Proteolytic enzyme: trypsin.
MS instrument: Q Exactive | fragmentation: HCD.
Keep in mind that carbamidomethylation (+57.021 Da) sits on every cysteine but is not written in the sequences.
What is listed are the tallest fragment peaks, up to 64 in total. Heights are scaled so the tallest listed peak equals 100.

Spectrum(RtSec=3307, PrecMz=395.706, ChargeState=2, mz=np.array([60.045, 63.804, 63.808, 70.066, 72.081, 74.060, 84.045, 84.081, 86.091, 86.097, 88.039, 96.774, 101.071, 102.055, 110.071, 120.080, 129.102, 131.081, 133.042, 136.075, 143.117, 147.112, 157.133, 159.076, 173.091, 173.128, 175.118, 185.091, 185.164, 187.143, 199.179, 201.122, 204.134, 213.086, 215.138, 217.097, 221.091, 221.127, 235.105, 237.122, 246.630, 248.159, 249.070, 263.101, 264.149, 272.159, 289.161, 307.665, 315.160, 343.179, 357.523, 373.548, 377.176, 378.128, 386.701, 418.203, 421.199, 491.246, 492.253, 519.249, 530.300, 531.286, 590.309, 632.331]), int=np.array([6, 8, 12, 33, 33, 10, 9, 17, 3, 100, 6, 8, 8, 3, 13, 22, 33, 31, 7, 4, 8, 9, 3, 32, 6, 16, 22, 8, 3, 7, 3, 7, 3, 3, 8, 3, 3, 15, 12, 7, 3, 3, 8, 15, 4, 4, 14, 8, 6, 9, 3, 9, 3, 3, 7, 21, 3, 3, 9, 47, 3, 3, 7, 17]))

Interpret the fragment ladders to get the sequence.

The precursor appears at m/z 395.706 with charge 2+; its neutral mass is 789.397 Da.

Stepping through the y ions from the C-terminus, beginning from water plus a proton (19.018):
y1 175.118: +156.100 = R
y? 289.161: +114.043 = tentatively N, or G + G
y? 418.203: +129.042 = E
y? 519.249: +101.046 = T
y? 632.331: +113.082 = L/I
Delta mass, final y ion to intact peptide (MH+): 158.07 = maybe A + S, or G + T; order not shown

The b ions, taken from the N-terminus, build up from a proton (1.007):
b2 159.076: +158.069 = maybe A + S, or G + T; order not shown
b3 272.159: +113.083 = L/I

Sequence with mass gaps: (158.069 Da)LTE(114.043 Da)R. Mass does not tell L from I, so L stands for either.

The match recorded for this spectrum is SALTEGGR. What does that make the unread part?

158.069 Da is SA, whose residues add up to 158.069.
114.043 Da is GG, whose residues add up to 114.043.
Calculated mass 789.398 Da; observed 789.397 Da.

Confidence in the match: near certain, 98%
What each peak is: 60.045 a1; 74.060 imm(T); 84.045 imm(E-H2O); 86.097 imm(L/I); 102.055 imm(E); 131.081 a2; 159.076 b2; 175.118 y1; 187.143 int LT-CO; 215.138 int LT; 272.159 b3; 289.161 y3; 307.665 y6-H2O^2; 386.701 prec-H2O^2; 418.203 y4; 519.249 y5; 632.331 y6